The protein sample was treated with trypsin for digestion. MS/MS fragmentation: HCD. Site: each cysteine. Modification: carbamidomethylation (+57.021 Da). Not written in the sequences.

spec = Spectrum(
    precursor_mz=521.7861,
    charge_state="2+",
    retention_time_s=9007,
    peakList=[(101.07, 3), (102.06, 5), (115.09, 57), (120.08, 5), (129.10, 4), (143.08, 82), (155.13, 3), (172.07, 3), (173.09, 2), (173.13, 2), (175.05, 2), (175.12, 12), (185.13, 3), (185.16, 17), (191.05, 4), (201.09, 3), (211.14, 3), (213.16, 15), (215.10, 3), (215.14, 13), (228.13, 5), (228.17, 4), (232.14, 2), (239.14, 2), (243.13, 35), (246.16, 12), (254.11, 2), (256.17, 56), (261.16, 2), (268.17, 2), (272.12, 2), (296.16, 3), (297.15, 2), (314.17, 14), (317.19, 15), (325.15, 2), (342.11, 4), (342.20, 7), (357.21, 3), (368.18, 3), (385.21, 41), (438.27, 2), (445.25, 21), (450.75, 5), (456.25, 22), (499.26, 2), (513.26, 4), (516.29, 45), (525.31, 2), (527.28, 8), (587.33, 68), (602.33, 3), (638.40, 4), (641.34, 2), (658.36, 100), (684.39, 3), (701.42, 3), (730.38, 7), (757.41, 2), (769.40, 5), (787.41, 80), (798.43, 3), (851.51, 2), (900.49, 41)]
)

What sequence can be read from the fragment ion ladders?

The precursor has m/z 521.7861 and charge 2+, which gives a neutral mass of 1041.558 Da.

We read the y series from the C-terminus, starting from water plus a proton (19.018):
y1 175.12: +156.10 = R
y2 246.16: +71.04 = A
y3 317.19: +71.03 = A
y4 445.25: +128.06 = Q
y5 516.29: +71.04 = A
y6 587.33: +71.04 = A
y7 658.36: +71.03 = A
y8 787.41: +129.05 = E
y9 900.49: +113.08 = L/I
MH+ - last y ion: 142.07 = a mass that would fit A + A

From the N-terminus, the b series, with one proton (1.007) as its origin:
b(n) 143.08: +142.07 = a mass that would fit A + A
b(n) 256.17: +113.09 = L/I
b(n) 385.21: +129.04 = E
b(n) 456.25: +71.04 = A
b(n) 527.28: +71.03 = A

Together the steps give (142.07 Da)LEAAAQAAR, with each open stretch written as its mass. Read L as L or I.

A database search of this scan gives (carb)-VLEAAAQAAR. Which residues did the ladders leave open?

Gap 142.07 -> (carb)-V (142.074)
Total: 1041.557 Da calculated, 1041.558 Da from the precursor.

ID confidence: 99%
Fragment annotation:
m/z 101.07: Q immonium
m/z 102.06: E immonium
m/z 115.09: a1
m/z 143.08: b1
m/z 173.09: internal-EA-CO
m/z 175.12: y1
m/z 201.09: internal-EA
m/z 215.14: internal-LE-CO
m/z 228.17: a2
m/z 243.13: internal-LE
m/z 246.16: y2
m/z 254.11: internal-EAA-H2O
m/z 256.17: b2
m/z 272.12: internal-EAA
m/z 296.16: internal-LEA-H2O
m/z 314.17: internal-LEA
m/z 317.19: y3
m/z 357.21: a3
m/z 385.21: b3
m/z 445.25: y4
m/z 450.75: y9²⁺
m/z 456.25: b4
m/z 499.26: y5-NH3
m/z 516.29: y5
m/z 527.28: b5
m/z 587.33: y6
m/z 641.34: y7-NH3
m/z 658.36: y7
m/z 769.40: y8-H2O
m/z 787.41: y8
m/z 900.49: y9